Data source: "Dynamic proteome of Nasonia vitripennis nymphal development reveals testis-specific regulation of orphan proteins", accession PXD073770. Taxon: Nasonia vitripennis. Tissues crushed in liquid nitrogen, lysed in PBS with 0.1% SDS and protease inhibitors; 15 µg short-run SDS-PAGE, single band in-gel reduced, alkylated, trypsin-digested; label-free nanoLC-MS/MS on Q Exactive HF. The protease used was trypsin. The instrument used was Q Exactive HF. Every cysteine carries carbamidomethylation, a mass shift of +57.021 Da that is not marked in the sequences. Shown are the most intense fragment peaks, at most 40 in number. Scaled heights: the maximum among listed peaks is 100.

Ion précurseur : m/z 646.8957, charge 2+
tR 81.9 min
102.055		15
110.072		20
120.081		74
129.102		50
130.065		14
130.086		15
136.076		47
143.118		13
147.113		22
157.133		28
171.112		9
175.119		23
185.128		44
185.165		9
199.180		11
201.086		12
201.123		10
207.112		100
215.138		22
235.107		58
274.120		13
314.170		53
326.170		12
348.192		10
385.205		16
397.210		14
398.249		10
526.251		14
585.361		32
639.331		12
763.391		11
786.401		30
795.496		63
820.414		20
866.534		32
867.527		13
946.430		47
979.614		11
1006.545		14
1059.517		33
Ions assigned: Imm-E at 102.055, y1-H2O at 129.102, y1-NH3 at 130.086, y1 at 147.113, a2 at 157.133, b2 at 185.128, b3 at 314.170, int LPD at 326.170, int AEIA at 385.205, y7(2+) at 398.249, y5 at 585.361, y7 at 795.496, y8 at 866.534, y9 at 979.614
Proposed peptides:
* LAEIAPLPDILK (99%)
Formula: C61H105N13O17
Calculated mass: 1291.7751 Da
Bonds covered: 6 of 11
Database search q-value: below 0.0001
Protein: Uncharacterized protein (A0A7M7TAN9)
Species: Nasonia vitripennis
Precursor neutral mass: 1291.777 Da
Order not fixed by the main ion series: L1-A2, P6-L7, P8-L11